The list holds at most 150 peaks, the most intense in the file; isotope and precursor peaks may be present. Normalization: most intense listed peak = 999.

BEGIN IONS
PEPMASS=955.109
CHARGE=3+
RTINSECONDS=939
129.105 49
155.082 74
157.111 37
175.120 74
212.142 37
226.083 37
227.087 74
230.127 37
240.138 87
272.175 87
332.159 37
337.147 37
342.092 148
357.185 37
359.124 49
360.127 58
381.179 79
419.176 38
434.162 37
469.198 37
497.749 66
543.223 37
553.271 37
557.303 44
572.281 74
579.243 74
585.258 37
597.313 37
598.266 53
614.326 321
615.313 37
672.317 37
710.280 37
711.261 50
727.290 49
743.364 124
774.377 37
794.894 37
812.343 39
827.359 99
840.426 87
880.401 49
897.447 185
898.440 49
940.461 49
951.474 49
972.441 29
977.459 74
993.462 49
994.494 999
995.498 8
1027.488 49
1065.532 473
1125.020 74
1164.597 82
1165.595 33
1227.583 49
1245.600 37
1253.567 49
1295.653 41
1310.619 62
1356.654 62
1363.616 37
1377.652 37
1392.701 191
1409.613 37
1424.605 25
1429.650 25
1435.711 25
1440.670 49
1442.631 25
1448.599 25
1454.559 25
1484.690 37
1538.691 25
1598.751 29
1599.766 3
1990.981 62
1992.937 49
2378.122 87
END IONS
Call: QDDQKEEGARGPC[Carbamidomethyl]PMVAPGPEGPSTPR, very strong, 99%
Mods: carbamidomethylation on C13 | Calculated monoisotopic mass: 2862.3025 Da | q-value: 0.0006 | Protein: Filensin (BFSP1, Q06002)
Fragment matches: 175.120 [y_1 +R], 272.175 [y_2 +P], 557.303 [y_5 +PST], 614.326 [y_6 +G], 743.364 [y_7 +E], 840.426 [y_8 +P], 897.447 [y_9 +G], 994.494 [y_10 +P], 497.749 [y_10 2+], 1065.532 [y_11 +A], 1164.597 [y_12 +V], 1295.653 [y_13 +M], 1392.701 [y_14 +P], 1990.981 [y_20], 1125.020 [y_22 2+ +EE], 1310.619 [y_25 2+ +DQK], 359.124 [b_3 +QDD], 880.401 [y_9-NH3], 977.459 [y_10-NH3], 226.083 [b_2-H2O], 342.092 [b_3-NH3], 727.290 [b_6-NH3], 155.082 [int. GP], 381.179 [int. PGPE], 585.258 [int. PC[Carbamidomethyl]PMV], 995.498 [y_10 isotope], 1165.595 [y_12 isotope]

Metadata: Species of origin: Bos taurus. For digestion, trypsin was used. Tandem mass spectra were obtained on TripleTOF 5600.